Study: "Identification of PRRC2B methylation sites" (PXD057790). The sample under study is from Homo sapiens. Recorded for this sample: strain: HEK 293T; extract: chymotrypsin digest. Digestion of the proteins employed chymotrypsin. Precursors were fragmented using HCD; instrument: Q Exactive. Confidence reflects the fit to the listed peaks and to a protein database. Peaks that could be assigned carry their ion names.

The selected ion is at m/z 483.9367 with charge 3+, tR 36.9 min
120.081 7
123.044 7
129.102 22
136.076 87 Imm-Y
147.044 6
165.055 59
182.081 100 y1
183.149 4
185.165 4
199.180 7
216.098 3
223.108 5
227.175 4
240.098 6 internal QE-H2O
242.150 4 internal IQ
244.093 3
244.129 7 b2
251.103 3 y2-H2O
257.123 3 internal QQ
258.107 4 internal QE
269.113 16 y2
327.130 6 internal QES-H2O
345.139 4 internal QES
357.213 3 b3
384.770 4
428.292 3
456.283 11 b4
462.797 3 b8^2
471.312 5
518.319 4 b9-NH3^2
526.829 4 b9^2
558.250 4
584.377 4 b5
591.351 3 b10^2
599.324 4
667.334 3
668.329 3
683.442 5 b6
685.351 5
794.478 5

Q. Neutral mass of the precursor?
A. 1448.788 Da, obtained as 3 × (m/z − 1.00728).

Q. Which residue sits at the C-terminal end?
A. Tyrosine, i.e. Y.

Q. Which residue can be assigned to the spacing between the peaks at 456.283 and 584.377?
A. The two peaks differ by 128.094; this matches lysine (K), residue mass 128.095.

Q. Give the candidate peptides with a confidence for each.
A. KDLVKVIQQESY
Match probability: 99%